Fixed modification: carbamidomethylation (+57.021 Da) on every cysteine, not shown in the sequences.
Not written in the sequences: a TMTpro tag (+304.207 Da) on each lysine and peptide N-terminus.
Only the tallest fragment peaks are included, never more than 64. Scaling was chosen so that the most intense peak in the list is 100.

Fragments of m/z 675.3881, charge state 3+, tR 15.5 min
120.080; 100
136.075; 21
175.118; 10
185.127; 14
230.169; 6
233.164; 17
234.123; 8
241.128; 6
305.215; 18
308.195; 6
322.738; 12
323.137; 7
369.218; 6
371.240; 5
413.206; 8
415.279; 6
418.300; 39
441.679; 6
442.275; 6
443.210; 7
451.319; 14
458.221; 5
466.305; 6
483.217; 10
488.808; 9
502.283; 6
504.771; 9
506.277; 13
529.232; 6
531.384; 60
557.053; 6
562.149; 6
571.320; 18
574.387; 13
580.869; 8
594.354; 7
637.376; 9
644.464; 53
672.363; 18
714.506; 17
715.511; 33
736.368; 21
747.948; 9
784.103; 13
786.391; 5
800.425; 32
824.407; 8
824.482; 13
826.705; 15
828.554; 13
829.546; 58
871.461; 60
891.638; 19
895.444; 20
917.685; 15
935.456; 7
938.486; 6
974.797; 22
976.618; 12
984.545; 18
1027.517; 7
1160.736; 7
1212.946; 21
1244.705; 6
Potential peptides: {"ILLANFLAQTEALM(ox)R": "99%"}
Mods: oxidation on M14; Calculated monoisotopic mass: 2023.1461 Da; Precursor mass error: -1.8 ppm; Share of listed intensity explained: 55%; Cleavages seen: 11 of 14; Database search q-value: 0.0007; Precursor neutral mass: 2023.142 Da; Residues whose order the peaks leave open: T10-E11, A12-M14
Explained peaks:
120.080; 100 = imm. F
136.075; 21 = none
175.118; 10 = y1
185.127; 14 = none
230.169; 6 = none
233.164; 17 = none
234.123; 8 = none
241.128; 6 = none
305.215; 18 = tag ion
308.195; 6 = none
322.738; 12 = none
323.137; 7 = none
369.218; 6 = none
371.240; 5 = y3-CH4SO
413.206; 8 = none
415.279; 6 = none
418.300; 39 = b1
441.679; 6 = none
442.275; 6 = y4-CH4SO
443.210; 7 = none
451.319; 14 = none
458.221; 5 = none
466.305; 6 = none
483.217; 10 = none
488.808; 9 = none
502.283; 6 = none
504.771; 9 = none
506.277; 13 = y4
529.232; 6 = none
531.384; 60 = b2
557.053; 6 = none
562.149; 6 = none
571.320; 18 = y5-CH4SO
574.387; 13 = none
580.869; 8 = none
594.354; 7 = none
637.376; 9 = none
644.464; 53 = b3
672.363; 18 = none
714.506; 17 = none
715.511; 33 = b4
736.368; 21 = y6
747.948; 9 = none
784.103; 13 = none
786.391; 5 = none
800.425; 32 = y7-CH4SO
824.407; 8 = none
824.482; 13 = none
826.705; 15 = none
828.554; 13 = none
829.546; 58 = b5
871.461; 60 = y8-CH4SO
891.638; 19 = none
895.444; 20 = none
917.685; 15 = none
935.456; 7 = y8
938.486; 6 = none
974.797; 22 = none
976.618; 12 = b6
984.545; 18 = y9-CH4SO
1027.517; 7 = none
1160.736; 7 = b8
1212.946; 21 = none
1244.705; 6 = none

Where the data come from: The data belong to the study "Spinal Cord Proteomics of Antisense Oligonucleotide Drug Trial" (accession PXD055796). organism=Homo sapiens. Proteins were cut into peptides with trypsin. The instrument in this experiment was Orbitrap Astral; ions were fragmented by HCD.